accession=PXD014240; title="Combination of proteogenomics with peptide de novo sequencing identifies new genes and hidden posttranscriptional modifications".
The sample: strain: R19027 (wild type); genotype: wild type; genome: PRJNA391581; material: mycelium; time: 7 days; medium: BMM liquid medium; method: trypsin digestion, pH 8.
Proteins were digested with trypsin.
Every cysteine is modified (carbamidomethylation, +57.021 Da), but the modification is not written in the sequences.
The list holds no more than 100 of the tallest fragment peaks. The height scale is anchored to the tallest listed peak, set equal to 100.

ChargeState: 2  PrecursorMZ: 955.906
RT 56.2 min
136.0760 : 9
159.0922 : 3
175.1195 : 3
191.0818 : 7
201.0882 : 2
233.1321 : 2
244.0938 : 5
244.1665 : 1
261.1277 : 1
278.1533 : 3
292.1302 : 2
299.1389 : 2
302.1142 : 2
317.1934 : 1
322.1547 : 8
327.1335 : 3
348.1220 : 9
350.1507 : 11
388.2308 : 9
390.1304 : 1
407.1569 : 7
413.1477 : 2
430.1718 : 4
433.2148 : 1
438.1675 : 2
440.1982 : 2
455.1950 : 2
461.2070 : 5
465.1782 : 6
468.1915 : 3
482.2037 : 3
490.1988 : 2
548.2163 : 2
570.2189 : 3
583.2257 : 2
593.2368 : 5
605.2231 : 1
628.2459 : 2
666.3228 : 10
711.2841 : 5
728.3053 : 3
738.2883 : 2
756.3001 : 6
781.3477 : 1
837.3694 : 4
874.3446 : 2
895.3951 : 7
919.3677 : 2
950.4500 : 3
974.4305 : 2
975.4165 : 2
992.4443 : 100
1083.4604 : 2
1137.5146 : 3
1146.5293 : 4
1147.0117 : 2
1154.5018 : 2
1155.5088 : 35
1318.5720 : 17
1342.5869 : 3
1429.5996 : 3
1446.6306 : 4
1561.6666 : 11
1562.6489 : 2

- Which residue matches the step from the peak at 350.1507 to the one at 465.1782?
  Subtraction gives 115.0275, which matches the residue mass of aspartate (D) (115.0269).

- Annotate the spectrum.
  175.1195 y1+ +R, 317.1934 y3+ +AA, 388.2308 y4+ +A, 666.3228 y6+ +YD, 781.3477 y7+ +D, 895.3951 y9+ +GG, 992.4443 y10+ +P, 1155.5088 y11+ +Y, 1318.5720 y12+ +Y, 1446.6306 y13+ +Q, 1561.6666 y14+ +D, 350.1507 b2+ +YW, 465.1782 b3+ +D, 593.2368 b4+ +Q, 756.3001 b5+ +Y, 919.3677 b6+ +Y, 974.4305 y10-H2O+, 975.4165 y10-NH3+, 1429.5996 y13-NH3+, 738.2883 b5-H2O+, 322.1547 a2+, 728.3053 a5+, 244.0938 int DQ, 292.1302 int QY, 299.1389 int YY-CO, 302.1142 int WD, 327.1335 int YY, 407.1569 int DQY, 430.1718 int WDQ, 455.1950 int QYY, 570.2189 int DQYY, 605.2231 int PGGDYD, 136.0760 Y immonium, 159.0922 W immonium

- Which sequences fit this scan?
  YWDQYYPGGDYDAAAR
Certainty: secure

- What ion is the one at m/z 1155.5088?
  Peak at m/z 1155.5088, assigned y11+: the last 11 residues (YPGGDYDAAAR), charge 1+.

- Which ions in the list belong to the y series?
  y1, y3, y4, y6, y7, y9, y10, y11, y12, y13 and y14.

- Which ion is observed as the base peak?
  m/z 992.4443 = y10+; the last 10 residues (PGGDYDAAAR), charge 1+.